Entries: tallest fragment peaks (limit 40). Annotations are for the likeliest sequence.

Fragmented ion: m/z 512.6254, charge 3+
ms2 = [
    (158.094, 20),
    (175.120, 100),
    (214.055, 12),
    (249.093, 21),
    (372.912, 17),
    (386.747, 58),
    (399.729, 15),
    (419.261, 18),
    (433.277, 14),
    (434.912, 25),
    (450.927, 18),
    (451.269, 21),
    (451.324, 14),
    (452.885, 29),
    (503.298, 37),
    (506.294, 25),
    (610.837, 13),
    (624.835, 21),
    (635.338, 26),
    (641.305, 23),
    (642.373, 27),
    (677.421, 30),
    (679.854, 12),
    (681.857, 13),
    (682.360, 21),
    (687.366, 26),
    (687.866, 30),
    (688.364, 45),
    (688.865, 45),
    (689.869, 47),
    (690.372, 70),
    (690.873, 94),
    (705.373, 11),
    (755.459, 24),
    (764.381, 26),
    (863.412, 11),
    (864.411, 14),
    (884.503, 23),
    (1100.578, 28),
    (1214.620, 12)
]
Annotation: 175.120 -> y1 | 503.298 -> y4 | 386.747 -> y6++ | 451.269 -> y7++ | 419.261 -> b1 | 506.294 -> b2 | 635.338 -> b3 | 764.381 -> b4 | 624.835 -> b8++ | 158.094 -> y1-NH3 | 642.373 -> y5-NH3 | 755.459 -> y6-NH3 | 884.503 -> y7-NH3 | 1100.578 -> y9-NH3
Leading candidate: [TMTpro]-NSEELRSQIR 0.99
Monoisotopic mass: 1534.8388 Da
Bonds covered: 7 of 9
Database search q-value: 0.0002
Source protein: Proteasome inhibitor PI31 subunit (Psmf1, Q8BHL8)
Position in protein: 126-135
Neutral mass: 1534.854 Da
Order not fixed by the main ion series: L5-R6, S7-Q8

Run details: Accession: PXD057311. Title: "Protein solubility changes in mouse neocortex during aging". Species: Mus musculus. Conditions of this sample: run type: fraction series; material: neocortex; fraction: basic pH fraction 42. Protease used: trypsin. The instrument was Orbitrap Exploris 480, and the fragmentation method was HCD.